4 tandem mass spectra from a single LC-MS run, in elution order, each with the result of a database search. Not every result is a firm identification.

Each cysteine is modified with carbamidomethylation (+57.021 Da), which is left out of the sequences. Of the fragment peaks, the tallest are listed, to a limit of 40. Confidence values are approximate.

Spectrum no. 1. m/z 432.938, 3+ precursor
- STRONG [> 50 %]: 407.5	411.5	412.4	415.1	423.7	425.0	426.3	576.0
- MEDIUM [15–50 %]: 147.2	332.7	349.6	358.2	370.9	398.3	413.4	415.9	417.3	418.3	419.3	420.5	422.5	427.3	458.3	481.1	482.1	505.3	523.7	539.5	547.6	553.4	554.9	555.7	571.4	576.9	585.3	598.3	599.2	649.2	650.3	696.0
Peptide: RLQTVKLPVDK (prob. 75%); else anything else (prob. 25%)
Observed mass: 1295.792 Da
Ion assignments:
  147.2 y(1)+
  458.3 y(4)+
  571.4 y(5)+
  398.3 b(3)+
  598.3 b(5)+
  420.5 b(7)++
  576.0 b(10)++

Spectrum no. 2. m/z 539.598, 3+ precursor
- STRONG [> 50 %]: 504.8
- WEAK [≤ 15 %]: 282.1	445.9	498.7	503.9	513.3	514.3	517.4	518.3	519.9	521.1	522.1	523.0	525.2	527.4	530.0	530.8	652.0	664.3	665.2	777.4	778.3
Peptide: unidentified
Observed mass: 1615.772 Da

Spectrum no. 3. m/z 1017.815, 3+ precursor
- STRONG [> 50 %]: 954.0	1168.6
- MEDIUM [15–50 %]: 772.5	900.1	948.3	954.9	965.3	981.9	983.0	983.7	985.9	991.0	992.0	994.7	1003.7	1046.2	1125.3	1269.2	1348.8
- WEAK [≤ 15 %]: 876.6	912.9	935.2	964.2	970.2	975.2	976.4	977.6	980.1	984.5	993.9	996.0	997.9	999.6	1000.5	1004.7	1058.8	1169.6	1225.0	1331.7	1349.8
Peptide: [Acetyl]-SLICSISNEVPEHPCVSPVSNHVYER (prob. 90%)
Cleavages seen: 7 of 25; Observed mass: 3050.423 Da; Order taken from the database: S1-I3, C4-S5, N8-V10, P11-H13, P14-S17, P18-R26
Ion assignments:
  772.5 y(13)++
  954.0 y(16)++
  1125.3 y(19)++
  1168.6 y(20)++
  1225.0 y(21)++
  1348.8 y(23)++
  976.4 b(17)++
  1003.7 y(17)++ or y(8)+

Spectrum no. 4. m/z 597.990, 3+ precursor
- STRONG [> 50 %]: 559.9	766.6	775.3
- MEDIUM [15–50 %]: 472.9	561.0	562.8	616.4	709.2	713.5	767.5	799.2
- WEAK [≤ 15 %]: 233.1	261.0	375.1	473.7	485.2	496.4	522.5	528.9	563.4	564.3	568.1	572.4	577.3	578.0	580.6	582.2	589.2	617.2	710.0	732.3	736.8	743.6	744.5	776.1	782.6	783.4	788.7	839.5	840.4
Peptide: LFNWIPQNDLLGHPK (prob. 85%); else anything else (prob. 15%)
Cleavages seen: 6 of 14; Observed mass: 1790.948 Da; Order taken from the database: P6-H13, P14-K15
Ion assignments:
  559.9 y(10)++
  616.4 y(11)++
  709.2 y(12)++
  766.6 y(13)++
  840.4 y(14)++
  261.0 b(2)+
  375.1 b(3)+
  775.3 b(13)++
  233.1 a(2)+

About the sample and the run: Peptides were produced with trypsin as the protease. Peptide fragmentation: CID. Fragment tolerance: 0.5 m/z.